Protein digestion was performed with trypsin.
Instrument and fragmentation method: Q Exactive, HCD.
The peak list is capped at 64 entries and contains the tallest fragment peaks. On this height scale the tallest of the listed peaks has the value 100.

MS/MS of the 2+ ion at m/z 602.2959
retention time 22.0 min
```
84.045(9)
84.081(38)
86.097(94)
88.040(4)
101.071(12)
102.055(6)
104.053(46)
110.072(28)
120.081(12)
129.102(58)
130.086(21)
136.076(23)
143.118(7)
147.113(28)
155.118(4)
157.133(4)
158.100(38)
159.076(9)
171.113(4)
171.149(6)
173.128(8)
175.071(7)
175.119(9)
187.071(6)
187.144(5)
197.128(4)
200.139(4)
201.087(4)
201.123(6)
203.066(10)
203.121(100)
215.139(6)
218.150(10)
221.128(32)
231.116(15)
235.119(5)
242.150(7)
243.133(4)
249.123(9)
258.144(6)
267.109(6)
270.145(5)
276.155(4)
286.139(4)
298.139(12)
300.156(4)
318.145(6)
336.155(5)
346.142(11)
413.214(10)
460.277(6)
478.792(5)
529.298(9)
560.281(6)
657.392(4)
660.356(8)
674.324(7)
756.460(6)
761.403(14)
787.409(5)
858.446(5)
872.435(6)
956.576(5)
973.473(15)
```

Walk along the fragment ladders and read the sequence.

For precursor m/z 602.2959 and charge 2+: neutral mass 1202.577 Da.

Take water plus a proton (19.018) as the start and read the y series from the C-terminus:
y1 147.113: +128.095 = K
y2 276.155: +129.042 = E
y3 413.214: +137.059 = H
y4 560.281: +147.067 = F
y5 674.324: +114.043 = N
y6 787.409: +113.085 = L/I
y7 858.446: +71.037 = A
y8 973.473: +115.027 = D
Final y -> MH+: 230.11 = a gap, perhaps M + V

b ions read from the N-terminal end; the starting point is a proton (1.007):
b2 231.116: +230.109 = a gap, perhaps E + T, or M + V
b3 346.142: +115.026 = D

The steps fix [gap 230.109]DALNFHEK, where a mass stands for residues that they leave open. Any L could be I.

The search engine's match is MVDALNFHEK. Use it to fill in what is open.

The gap of 230.109 is MV, calculated 230.109.
Peptide mass: 1202.575 Da (calculated).

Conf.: 99%
Interpreted peaks:
* 84.05 = E-H2O immonium
* 84.08 = K-NH3 immonium
* 86.10 = L/I immonium
* 88.04 = D immonium
* 102.06 = E immonium
* 104.05 = M immonium
* 110.07 = H immonium
* 120.08 = F immonium
* 129.10 = y1-H2O
* 130.09 = y1-NH3
* 147.11 = y1
* 159.08 = int(DA-CO)
* 187.07 = int(DA)
* 203.12 = a2
* 231.12 = b2
* 258.14 = y2-H2O
* 267.11 = int(HE)
* 276.16 = y2
* 286.14 = int(VDA)
* 300.16 = int(DAL)
* 318.15 = a3
* 346.14 = b3
* 413.21 = y3
* 560.28 = y4
* 674.32 = y5
* 787.41 = y6
* 858.45 = y7
* 973.47 = y8
Probably mixed in: TFSIVKPDAVK/2 at m/z 602.85, with b2 249.12, b3 336.16, y5 529.30, y6 657.39, y7 756.46, y9 956.58